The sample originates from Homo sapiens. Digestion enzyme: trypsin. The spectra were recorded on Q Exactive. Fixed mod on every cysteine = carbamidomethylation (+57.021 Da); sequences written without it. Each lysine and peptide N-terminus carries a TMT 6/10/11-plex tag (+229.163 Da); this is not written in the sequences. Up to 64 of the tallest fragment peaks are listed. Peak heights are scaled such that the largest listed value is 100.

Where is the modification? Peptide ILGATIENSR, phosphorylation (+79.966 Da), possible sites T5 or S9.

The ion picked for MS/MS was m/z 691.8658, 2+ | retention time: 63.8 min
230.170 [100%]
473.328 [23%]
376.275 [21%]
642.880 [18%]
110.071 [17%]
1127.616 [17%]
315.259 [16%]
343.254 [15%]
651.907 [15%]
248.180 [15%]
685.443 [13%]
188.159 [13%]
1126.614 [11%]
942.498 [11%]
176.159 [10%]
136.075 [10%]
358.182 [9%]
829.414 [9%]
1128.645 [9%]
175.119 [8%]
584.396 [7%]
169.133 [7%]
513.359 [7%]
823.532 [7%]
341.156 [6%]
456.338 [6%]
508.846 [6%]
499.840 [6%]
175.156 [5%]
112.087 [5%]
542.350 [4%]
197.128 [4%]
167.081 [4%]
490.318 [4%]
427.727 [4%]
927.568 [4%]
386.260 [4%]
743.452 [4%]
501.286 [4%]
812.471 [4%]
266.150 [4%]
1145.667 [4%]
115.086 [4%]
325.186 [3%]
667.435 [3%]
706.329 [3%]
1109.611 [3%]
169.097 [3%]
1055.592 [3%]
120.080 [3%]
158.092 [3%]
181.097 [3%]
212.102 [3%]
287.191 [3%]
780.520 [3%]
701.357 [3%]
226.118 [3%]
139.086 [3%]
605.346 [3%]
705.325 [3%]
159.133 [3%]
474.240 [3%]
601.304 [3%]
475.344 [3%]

The modification is assigned to S9: ILGATIENS(+79.97)R. There is a fit between b5 at 685.443 and b7 at 927.568 and S9, and none between b5 at 685.443 and b7 at 927.568 and T5.

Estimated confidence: high
Fragment matches: 112.087 Imm-R-NH3, 158.092 y1-NH3, 175.119 y1, 230.170 cleaved tag, 315.259 a1, 343.254 b1, 358.182 y3-H3PO4, 456.338 b2, 513.359 b3, 584.396 b4, 642.880 precursor-H3PO4++, 667.435 b5-H2O, 685.443 b5, 701.357 y6-H3PO4, 780.520 b6-H2O, 829.414 y8-H3PO4, 927.568 b7, 942.498 y9-H3PO4